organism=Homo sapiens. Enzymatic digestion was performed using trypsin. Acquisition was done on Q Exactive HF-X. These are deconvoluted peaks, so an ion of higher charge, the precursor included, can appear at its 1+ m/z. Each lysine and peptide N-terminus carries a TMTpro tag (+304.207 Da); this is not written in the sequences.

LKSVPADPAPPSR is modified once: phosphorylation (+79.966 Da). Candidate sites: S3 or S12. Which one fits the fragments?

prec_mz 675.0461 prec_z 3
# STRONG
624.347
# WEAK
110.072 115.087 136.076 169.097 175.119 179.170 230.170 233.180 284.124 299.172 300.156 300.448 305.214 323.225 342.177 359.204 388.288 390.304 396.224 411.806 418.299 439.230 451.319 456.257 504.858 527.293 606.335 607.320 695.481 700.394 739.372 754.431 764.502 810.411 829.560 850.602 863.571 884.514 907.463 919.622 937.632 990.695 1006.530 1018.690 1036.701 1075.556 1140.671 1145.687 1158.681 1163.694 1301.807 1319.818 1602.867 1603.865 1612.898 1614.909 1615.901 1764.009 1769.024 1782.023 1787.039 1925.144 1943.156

On the basis of y(4) at 456.257, y(6) at 624.347 and y(9) at 907.463, the site that fits is S3, not S12. The modification sits at S3, so the peptide is LKS[+79.9663]VPADPAPPSR.

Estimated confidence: high
Fragment assignments: 175.119 = y(1), 359.204 = y(3), 456.257 = y(4), 527.293 = y(5), 624.347 = y(6), 739.372 = y(7), 810.411 = y(8), 907.463 = y(9), 1006.530 = y(10), 418.299 = b(1), 850.602 = b(2), 700.394 = b(7)^2, 342.177 = y(3)-NH3, 439.230 = y(4)-NH3, 606.335 = y(6)-H2O, 607.320 = y(6)-NH3, 1075.556 = y(11)-H3PO4, 754.431 = y(12)-H3PO4^2, 919.622 = b(3)-H3PO4, 1018.690 = b(4)-H3PO4, 1301.807 = b(7)-H3PO4, 390.304 = a(1), 169.097 = int PA, 284.124 = int PAD, 305.214 = cleaved tag